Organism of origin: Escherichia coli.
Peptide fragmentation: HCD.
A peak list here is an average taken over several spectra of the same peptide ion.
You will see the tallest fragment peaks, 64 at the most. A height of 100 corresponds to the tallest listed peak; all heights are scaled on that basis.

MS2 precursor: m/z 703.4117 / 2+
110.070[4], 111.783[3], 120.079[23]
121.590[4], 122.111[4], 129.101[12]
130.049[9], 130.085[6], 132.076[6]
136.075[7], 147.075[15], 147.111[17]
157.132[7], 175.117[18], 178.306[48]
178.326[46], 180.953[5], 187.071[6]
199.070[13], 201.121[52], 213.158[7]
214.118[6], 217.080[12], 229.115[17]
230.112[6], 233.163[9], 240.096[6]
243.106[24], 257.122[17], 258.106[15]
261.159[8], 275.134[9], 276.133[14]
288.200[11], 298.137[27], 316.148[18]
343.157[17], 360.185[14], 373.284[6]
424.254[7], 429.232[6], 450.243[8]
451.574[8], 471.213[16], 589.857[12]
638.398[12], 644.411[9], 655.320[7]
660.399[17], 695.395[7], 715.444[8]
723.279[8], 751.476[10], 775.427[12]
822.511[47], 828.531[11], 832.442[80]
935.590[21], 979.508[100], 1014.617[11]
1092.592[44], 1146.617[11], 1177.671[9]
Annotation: a2 at 201.121 | y7 at 822.511 | y8 at 935.590 | b3 at 343.157 | b2 at 229.115 | y1 at 147.111 | b4 at 471.213 | y5 at 638.398 | y1-H2O at 129.101 | b10 at 1146.617 | y6 at 751.476 | y10 at 1177.671 | int(ALHQ) at 450.243 | y1-NH3 at 130.085 | y3 at 373.284 | immonium H at 110.070
Rank 1: DINQIALHQLIK [very strong]
Mods: none; Formula: C63H108N18O18; Share of listed intensity explained: 26%; Cleavages seen: 9 of 11; Source protein: Nucleoid-associated protein YejK (yejK, P33920); Species: Escherichia coli